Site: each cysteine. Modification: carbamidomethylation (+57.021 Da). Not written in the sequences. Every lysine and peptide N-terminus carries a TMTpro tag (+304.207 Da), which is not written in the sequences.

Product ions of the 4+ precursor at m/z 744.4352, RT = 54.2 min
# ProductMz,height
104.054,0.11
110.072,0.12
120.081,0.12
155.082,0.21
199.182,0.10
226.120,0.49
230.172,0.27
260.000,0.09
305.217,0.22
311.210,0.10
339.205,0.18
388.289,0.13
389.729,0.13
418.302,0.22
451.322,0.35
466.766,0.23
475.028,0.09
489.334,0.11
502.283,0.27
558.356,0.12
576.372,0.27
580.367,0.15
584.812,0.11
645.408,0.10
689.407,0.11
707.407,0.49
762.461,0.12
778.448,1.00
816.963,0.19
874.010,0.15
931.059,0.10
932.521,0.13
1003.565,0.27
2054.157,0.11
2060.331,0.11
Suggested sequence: IASMAPGALLLEAQKEYEK
Est. probability: 0.99
Mods: only the fixed ones
Theoretical neutral mass: 2973.7031 Da
Matched intensity: 65%
Stretches of unproven order: P6-G7, E12-Y17
Assigned peaks:
b5 778.45
int APG 226.12
b4 707.41
y1 451.32
b3 576.37
b8 1003.57
b1 418.30
cleaved tag 305.22
int PG 155.08
y8++ 816.96
int PGAL 339.21
y2 580.37
b7 932.52
b3-H2O 558.36
Imm-M 104.05
b4-H2O 689.41
b2 489.33

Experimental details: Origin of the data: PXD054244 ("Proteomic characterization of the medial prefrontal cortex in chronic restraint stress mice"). The material is from Mus musculus. Recorded for this sample: material: medial prefrontal cortex. Protease used: trypsin. MS instrument: Orbitrap Fusion Lumos.